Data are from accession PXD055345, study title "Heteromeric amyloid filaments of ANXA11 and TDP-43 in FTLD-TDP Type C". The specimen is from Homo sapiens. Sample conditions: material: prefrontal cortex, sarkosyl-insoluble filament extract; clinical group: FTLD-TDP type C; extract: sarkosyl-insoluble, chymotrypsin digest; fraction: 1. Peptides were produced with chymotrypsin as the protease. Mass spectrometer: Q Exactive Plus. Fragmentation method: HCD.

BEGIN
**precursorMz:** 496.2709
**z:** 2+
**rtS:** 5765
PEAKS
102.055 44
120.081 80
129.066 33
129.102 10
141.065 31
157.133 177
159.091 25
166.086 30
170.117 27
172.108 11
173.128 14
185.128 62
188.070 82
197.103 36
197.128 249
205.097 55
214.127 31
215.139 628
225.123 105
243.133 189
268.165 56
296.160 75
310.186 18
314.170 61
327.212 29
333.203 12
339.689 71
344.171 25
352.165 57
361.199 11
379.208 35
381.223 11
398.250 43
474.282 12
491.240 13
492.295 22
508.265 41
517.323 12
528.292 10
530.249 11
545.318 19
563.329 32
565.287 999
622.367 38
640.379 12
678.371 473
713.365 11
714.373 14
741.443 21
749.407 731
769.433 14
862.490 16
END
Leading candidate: ELALGRFW
Reliability: 99%
Mods: none; Chemical formula: C48H70N12O11; Error: -1.5 ppm; Intensity explained: 83%; Backbone bonds with an ion: 7 of 7; Taxon: Homo sapiens; Neutral mass: 990.527 Da
Marked peaks:
mz,ion
102.055,a1+
120.081,imm F
157.133,internal LA-CO
159.091,imm W
185.128,internal LA
205.097,y1+
214.127,internal GR
215.139,a2+
225.123,b2-H2O+
243.133,b2+
296.160,b3-H2O+
314.170,b3+
327.212,internal LGR
339.689,y5++
352.165,y2+
361.199,internal GRF
398.250,internal ALGR
474.282,internal LGRF
491.240,y3-NH3+
508.265,y3+
565.287,y4+
622.367,b6-H2O+
640.379,b6+
678.371,y5+
749.407,y6+
769.433,b7-H2O+
862.490,y7+